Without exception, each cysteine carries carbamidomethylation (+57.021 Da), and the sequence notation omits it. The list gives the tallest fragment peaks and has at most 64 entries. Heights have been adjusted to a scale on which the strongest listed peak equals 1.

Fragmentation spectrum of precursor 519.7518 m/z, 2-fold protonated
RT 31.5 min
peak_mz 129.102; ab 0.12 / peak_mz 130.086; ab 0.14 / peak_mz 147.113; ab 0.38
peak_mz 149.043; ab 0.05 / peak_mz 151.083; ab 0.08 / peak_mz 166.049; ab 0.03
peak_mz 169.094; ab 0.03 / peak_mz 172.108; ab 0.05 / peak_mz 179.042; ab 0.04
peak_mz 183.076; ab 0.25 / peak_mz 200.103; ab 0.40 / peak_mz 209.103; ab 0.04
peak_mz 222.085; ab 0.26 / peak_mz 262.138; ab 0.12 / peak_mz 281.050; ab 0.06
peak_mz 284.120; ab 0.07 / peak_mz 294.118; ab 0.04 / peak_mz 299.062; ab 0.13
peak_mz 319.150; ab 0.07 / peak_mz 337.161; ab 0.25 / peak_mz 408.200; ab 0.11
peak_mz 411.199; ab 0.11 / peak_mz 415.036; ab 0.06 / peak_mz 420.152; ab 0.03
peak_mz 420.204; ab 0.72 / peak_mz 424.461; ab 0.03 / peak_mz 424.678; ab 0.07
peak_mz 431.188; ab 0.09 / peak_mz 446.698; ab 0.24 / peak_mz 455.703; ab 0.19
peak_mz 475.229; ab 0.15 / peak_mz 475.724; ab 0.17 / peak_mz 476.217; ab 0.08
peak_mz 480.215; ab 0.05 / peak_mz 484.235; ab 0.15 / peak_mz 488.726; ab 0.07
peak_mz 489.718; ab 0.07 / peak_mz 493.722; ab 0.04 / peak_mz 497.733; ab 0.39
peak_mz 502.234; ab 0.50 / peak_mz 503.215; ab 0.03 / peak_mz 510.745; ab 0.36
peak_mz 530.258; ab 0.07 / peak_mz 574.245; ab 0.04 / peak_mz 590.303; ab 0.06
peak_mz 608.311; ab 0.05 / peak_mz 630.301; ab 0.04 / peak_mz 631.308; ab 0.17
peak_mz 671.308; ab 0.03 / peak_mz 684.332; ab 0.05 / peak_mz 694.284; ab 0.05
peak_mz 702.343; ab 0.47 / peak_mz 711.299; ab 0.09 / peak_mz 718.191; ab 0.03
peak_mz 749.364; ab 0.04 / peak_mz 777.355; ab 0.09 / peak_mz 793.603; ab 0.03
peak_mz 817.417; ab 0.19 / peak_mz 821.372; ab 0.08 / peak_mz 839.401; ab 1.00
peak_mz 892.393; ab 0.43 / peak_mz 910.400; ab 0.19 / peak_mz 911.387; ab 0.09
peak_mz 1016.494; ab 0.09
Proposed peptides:
1. AQHATVFDK + a sodium ion in place of a proton (+21.982 Da) (site open), fairly confident
Assignments: 147.113 [y1], 284.120 [y2], 431.188 [y3], 530.258 [y4], 631.308 [y5], 702.343 [y6], 839.401 [y7], 420.204 [y7^2], 484.235 [y8^2], 200.103 [b2], 337.161 [b3], 408.200 [b4], 608.311 [b6], 892.393 [b8], 446.698 [b8^2], 129.102 [y1-18], 130.086 [y1-17], 684.332 [y6-18], 411.199 [y7-18^2], 475.229 [y8-18^2], 475.724 [y8-17^2], 183.076 [b2-17], 319.150 [b3-18], 590.303 [b6-18], 172.108 [a2], 510.745 [parent-18^2], 209.103 [internal HA]

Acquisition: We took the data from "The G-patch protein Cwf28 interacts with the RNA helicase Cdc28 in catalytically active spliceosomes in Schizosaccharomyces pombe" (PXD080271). Sample from Schizosaccharomyces pombe. Conditions of this sample: strain: h- cwf28-TAP::KanMX4; genotype: Cwf28 C-terminally TAP-tagged; material: tandem affinity purification eluate from cells; treatment: bait: Cwf28-TAP; medium: YE + 5S, 32 °C; extract: tandem affinity purification, tryptic digest. The enzyme used for digestion was trypsin. Spectra from LTQ Orbitrap Elite, fragmentation method HCD.